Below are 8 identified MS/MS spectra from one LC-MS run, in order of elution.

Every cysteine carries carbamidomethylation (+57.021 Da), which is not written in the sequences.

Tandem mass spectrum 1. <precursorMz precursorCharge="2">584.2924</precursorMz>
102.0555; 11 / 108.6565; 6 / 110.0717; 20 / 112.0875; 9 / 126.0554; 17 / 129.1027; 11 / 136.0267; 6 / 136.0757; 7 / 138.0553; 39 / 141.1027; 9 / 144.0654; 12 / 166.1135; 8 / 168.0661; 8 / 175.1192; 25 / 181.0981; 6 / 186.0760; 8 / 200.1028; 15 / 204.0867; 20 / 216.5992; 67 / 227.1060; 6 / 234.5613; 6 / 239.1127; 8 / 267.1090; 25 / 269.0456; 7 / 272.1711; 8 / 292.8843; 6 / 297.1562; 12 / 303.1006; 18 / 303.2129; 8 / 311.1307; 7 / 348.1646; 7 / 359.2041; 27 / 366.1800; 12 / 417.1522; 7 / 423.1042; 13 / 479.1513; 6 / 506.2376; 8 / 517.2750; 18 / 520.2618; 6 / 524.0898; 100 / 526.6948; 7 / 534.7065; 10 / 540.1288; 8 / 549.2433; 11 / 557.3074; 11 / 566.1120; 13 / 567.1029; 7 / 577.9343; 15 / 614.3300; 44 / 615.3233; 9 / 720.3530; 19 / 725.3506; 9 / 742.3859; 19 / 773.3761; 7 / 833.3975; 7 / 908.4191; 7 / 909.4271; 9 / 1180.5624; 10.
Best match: EPAQQGPTPSR - 99%
Precursor neutral mass: 1166.570 Da
Labelled peaks: [(175.1192, "y1"), (359.2041, "y3"), (557.3074, "y5"), (614.3300, "y6"), (742.3859, "y7"), (227.1060, "b2"), (725.3506, "y7-17"), (102.0555, "a1"), (112.0875, "imm R-17")]

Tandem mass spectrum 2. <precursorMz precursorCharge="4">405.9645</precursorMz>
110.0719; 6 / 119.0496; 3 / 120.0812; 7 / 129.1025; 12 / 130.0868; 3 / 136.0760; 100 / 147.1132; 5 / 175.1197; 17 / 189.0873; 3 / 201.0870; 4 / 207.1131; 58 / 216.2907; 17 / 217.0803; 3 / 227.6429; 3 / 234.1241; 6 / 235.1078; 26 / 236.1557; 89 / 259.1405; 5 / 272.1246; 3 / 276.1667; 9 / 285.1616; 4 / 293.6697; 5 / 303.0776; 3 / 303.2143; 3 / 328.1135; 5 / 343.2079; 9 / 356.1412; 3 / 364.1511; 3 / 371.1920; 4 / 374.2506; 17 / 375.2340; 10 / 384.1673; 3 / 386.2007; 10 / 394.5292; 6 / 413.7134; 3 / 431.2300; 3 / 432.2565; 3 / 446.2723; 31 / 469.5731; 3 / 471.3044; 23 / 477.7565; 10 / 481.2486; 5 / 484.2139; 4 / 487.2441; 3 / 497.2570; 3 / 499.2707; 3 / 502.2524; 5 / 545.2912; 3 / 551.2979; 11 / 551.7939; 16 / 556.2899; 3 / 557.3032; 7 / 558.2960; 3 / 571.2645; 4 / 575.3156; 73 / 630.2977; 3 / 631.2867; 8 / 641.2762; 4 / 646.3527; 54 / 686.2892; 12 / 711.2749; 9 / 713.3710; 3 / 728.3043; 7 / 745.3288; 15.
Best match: LTDTTKFTGSHKER - 90%
Precursor neutral mass: 1619.829 Da
Labelled peaks: [(175.1197, "y1"), (432.2565, "y3"), (285.1616, "y4^2"), (713.3710, "y6"), (481.2486, "y8^2"), (545.2912, "y9^2"), (431.2300, "y11^3"), (469.5731, "y12^3"), (110.0719, "imm H"), (120.0812, "imm F")]
Apparently also in the isolation window: YAEAVTR (2+), giving b2 235.1078, y2 276.1667, b3 364.1511, y3 375.2340, y4 446.2723, y5 575.3156, y6 646.3527

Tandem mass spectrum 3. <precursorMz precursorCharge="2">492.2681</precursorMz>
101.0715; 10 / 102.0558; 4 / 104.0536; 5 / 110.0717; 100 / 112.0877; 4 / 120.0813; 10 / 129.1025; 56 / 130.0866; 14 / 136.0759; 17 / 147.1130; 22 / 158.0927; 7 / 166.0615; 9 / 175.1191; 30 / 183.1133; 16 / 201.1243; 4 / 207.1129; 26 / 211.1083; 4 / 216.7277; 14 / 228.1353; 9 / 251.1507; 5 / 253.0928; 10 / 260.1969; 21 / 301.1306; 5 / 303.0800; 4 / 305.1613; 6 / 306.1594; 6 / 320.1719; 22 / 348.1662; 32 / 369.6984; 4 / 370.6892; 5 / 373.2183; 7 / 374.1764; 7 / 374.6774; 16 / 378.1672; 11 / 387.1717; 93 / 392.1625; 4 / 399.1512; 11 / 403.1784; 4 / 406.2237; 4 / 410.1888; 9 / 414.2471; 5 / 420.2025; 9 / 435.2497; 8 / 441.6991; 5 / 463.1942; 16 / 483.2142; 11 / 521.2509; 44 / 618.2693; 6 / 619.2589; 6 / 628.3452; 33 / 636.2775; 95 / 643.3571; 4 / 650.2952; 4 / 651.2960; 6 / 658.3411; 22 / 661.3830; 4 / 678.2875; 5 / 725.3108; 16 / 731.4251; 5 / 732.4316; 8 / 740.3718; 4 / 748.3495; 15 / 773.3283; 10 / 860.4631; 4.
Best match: LNQPGTPTR - 90%
Precursor neutral mass: 982.522 Da
Labelled peaks: [(175.1191, "y1"), (373.2183, "y3"), (628.3452, "y6"), (228.1353, "b2"), (158.0927, "y1-17"), (306.1594, "y6-17^2"), (369.6984, "y7-18^2"), (211.1083, "b2-17"), (101.0715, "imm Q"), (112.0877, "imm R-17")]

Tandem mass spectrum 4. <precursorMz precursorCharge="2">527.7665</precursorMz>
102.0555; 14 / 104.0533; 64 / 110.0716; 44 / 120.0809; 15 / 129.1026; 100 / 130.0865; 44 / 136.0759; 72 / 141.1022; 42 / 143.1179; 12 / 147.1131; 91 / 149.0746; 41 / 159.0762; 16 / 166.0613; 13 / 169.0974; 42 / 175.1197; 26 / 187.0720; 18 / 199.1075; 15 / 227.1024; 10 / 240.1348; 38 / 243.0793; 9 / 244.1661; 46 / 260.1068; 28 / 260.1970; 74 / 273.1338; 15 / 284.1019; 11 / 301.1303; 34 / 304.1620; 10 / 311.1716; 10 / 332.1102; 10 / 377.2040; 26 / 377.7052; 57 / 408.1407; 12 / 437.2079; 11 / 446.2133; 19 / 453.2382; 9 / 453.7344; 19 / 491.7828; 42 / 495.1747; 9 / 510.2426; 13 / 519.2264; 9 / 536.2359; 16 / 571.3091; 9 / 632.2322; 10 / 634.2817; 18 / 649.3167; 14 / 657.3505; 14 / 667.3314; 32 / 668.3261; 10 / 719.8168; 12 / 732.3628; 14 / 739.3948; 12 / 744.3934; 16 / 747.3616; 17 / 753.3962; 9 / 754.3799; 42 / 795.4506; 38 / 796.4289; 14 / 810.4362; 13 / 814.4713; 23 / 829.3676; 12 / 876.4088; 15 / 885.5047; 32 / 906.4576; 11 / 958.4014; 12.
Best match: MQKYEDIK - 99%
Precursor neutral mass: 1053.518 Da
Labelled peaks: [(147.1131, "y1"), (260.1970, "y2"), (667.3314, "y5"), (260.1068, "b2"), (129.1026, "y1-18"), (130.0865, "y1-17"), (649.3167, "y5-18"), (906.4576, "y7-17"), (453.2382, "y7-18^2"), (453.7344, "y7-17^2"), (243.0793, "b2-17"), (408.1407, "YED internal"), (536.2359, "KYED internal"), (102.0555, "imm E"), (104.0533, "imm M"), (136.0759, "imm Y")]

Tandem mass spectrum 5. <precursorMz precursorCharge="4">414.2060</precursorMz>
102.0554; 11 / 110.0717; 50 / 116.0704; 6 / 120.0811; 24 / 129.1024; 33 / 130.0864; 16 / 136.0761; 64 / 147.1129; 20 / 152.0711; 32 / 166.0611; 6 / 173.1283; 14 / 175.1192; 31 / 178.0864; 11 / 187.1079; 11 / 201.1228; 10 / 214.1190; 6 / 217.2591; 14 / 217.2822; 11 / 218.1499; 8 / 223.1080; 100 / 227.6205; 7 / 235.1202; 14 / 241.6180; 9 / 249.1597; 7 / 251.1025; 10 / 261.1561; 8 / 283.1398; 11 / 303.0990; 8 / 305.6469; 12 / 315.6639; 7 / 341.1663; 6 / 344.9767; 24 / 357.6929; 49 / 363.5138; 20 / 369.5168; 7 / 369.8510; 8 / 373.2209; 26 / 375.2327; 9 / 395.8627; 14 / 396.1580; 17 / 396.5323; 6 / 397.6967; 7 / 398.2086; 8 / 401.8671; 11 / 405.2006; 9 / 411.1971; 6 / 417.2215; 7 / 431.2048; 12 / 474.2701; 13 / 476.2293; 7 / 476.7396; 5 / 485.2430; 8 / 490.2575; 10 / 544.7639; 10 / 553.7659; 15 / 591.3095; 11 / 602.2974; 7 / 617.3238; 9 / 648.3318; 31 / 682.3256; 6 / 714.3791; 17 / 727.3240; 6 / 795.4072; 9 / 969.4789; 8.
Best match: SYISPHSSPSHTPTR - 99%
Precursor neutral mass: 1652.795 Da
Labelled peaks: [(175.1192, "y1"), (373.2209, "y3"), (474.2701, "y4"), (795.4072, "y7"), (398.2086, "y7^2"), (969.4789, "y9"), (485.2430, "y9^2"), (553.7659, "y10^2"), (369.5168, "y10^3"), (602.2974, "y11^2"), (401.8671, "y11^3"), (251.1025, "b2"), (341.1663, "y6-17^2"), (476.2293, "y9-18^2"), (544.7639, "y10-18^2"), (223.1080, "a2"), (110.0717, "imm H"), (136.0761, "imm Y"), (369.8510, "y10^3 isotope")]

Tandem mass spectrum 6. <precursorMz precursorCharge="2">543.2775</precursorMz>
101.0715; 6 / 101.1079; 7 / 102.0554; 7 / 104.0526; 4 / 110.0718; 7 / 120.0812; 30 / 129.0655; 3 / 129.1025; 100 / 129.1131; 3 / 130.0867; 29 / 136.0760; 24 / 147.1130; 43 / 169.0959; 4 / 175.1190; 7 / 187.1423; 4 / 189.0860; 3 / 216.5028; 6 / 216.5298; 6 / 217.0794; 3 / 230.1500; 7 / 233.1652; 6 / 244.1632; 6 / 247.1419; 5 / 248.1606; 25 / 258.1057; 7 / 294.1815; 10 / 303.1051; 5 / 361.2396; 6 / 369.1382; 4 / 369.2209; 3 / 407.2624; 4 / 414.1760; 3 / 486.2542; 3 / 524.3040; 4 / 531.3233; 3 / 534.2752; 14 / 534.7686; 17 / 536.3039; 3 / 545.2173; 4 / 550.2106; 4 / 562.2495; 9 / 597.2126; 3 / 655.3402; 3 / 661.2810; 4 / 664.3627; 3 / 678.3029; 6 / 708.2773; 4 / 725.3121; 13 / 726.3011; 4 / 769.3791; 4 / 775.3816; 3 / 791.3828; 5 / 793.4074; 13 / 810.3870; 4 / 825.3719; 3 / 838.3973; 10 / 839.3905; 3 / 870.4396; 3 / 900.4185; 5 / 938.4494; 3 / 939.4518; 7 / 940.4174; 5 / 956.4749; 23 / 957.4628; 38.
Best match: KGMNMYLTK - 99%
Precursor neutral mass: 1084.540 Da
Labelled peaks: [(147.1130, "y1"), (248.1606, "y2"), (361.2396, "y3"), (524.3040, "y4"), (655.3402, "y5"), (769.3791, "y6"), (900.4185, "y7"), (957.4628, "y8"), (562.2495, "b5"), (725.3121, "b6"), (838.3973, "b7"), (939.4518, "b8"), (129.1025, "y1-18"), (130.0867, "y1-17"), (230.1500, "y2-18"), (940.4174, "y8-17"), (169.0959, "b2-17"), (414.1760, "b4-17"), (545.2173, "b5-17"), (708.2773, "b6-17"), (101.1079, "a1"), (534.2752, "precursor-18^2"), (534.7686, "precursor-17^2"), (104.0526, "imm M"), (136.0760, "imm Y")]

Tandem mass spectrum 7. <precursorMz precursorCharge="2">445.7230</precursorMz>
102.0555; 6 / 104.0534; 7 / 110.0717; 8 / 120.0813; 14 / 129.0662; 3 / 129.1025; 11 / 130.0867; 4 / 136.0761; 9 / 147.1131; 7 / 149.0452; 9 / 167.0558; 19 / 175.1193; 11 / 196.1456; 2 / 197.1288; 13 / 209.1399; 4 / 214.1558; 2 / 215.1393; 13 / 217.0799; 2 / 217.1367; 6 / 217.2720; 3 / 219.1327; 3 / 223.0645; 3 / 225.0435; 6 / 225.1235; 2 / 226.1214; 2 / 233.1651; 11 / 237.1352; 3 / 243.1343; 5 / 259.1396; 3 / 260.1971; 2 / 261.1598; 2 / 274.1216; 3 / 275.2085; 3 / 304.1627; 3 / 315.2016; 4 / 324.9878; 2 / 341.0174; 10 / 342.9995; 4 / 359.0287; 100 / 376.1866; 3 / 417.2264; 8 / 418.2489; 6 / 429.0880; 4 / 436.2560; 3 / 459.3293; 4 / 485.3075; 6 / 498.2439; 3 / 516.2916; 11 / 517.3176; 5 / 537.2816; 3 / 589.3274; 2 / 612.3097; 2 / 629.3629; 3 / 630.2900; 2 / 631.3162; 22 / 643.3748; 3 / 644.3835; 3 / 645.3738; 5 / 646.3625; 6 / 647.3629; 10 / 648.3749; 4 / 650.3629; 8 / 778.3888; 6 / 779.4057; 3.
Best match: ENWISGGK - 90%
Precursor neutral mass: 889.431 Da
Labelled peaks: [(147.1131, "y1"), (261.1598, "y3"), (647.3629, "y6"), (630.2900, "b5"), (129.1025, "y1-18"), (130.0867, "y1-17"), (102.0555, "a1")]
Apparently also in the isolation window: LFDVGGQR (2+), giving y1 175.1193, b3 376.1866, y5 516.2916, y6 631.3162, y7 778.3888

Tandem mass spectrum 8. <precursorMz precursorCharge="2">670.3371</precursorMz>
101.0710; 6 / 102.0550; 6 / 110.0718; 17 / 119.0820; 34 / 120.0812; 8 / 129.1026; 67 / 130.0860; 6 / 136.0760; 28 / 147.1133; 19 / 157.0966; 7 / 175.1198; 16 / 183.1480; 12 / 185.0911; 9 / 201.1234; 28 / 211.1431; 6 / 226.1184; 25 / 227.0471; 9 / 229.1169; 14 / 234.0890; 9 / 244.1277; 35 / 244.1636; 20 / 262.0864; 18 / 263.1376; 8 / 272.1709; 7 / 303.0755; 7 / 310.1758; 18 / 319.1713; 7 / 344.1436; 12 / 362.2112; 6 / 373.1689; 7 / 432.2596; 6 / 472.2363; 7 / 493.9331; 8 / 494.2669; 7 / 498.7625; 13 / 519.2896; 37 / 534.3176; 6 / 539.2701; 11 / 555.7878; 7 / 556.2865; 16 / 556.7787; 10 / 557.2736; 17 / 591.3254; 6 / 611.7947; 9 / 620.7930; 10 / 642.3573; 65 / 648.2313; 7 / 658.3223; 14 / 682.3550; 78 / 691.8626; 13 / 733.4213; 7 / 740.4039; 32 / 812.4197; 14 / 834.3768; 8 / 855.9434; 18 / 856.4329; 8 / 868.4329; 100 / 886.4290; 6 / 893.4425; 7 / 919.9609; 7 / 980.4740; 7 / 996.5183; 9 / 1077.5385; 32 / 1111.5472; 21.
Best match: VEDKWYSLSGR - 99%
Precursor neutral mass: 1338.660 Da
Labelled peaks: [(175.1198, "y1"), (319.1713, "y3"), (432.2596, "y4"), (519.2896, "y5"), (682.3550, "y6"), (868.4329, "y7"), (996.5183, "y8"), (498.7625, "y8^2"), (1111.5472, "y9"), (556.2865, "y9^2"), (620.7930, "y10^2"), (229.1169, "b2"), (344.1436, "b3"), (472.2363, "b4"), (658.3223, "b5"), (611.7947, "y10-18^2"), (201.1234, "a2"), (373.1689, "EDK internal"), (102.0550, "imm E"), (136.0760, "imm Y")]

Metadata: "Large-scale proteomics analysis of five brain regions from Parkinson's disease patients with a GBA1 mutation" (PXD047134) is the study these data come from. Organism(s): Homo sapiens. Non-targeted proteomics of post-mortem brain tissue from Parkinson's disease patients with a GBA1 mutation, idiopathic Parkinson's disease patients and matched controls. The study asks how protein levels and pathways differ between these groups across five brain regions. Tissue lysed in 5% SDS, S-Trap digestion with trypsin, nanoUPLC C18 (T3 HSS) 150 min gradient, Q Exactive HFX, data-dependent acquisition Top20. Sample conditions: material: brain tissue; clinical group: idiopathic Parkinson's disease. The sample was digested using trypsin. Frag. method: HCD.